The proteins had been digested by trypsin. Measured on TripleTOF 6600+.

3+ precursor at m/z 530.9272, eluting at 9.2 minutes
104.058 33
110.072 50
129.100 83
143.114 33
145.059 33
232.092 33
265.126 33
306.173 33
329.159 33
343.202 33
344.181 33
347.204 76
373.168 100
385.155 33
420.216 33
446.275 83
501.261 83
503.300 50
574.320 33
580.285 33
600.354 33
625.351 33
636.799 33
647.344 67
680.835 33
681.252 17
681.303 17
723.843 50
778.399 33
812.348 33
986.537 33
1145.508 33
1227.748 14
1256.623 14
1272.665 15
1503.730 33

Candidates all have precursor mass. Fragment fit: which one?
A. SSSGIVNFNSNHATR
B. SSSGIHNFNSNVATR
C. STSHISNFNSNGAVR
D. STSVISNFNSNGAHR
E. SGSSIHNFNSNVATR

SGSSIHNFNSNVATR, candidate E.

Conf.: almost certain, 99%
Annotation: 110.072: imm(H), 145.059: b2, 232.092: b3, 347.204: y3, 446.275: y4, 580.285: y10^2, 647.344: y6, 1145.508: b11, 1272.665: y11, 1503.730: y14